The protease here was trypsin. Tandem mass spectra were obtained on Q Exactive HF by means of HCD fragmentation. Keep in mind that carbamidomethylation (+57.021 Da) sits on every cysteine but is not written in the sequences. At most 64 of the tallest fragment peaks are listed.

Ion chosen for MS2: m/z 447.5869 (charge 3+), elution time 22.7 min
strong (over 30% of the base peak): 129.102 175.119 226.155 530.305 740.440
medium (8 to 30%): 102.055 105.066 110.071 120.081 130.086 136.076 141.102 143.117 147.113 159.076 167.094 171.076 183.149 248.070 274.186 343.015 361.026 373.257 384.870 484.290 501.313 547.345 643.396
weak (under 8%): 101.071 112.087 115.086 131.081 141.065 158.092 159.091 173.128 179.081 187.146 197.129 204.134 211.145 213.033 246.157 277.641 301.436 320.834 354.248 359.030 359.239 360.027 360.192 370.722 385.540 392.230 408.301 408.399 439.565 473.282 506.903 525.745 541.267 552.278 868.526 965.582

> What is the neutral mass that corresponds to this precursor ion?
1339.739 Da, which is the difference m/z − 1.00728 multiplied by 3.

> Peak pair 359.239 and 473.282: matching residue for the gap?
With a residue mass of 114.043, asparagine (N) matches the gap of 114.043.

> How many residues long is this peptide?
Its length is 12 residues.

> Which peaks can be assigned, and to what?
175.119 y1+, 246.157 y2+, 359.239 y3+, 473.282 y4+, 530.305 y5+, 643.396 y6+, 740.440 y7+, 370.722 y7++, 868.526 y8+, 965.582 y9+, 547.345 y10++, 248.070 b2+, 158.092 y1-NH3+, 354.248 int(KPK), 112.087 imm. R-NH3

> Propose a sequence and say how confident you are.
{"SCKPKPIGNLAR": "99%"}

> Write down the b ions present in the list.
b2.

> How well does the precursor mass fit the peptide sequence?
The deviation from the calculated m/z of 447.5871 is -0.4 ppm.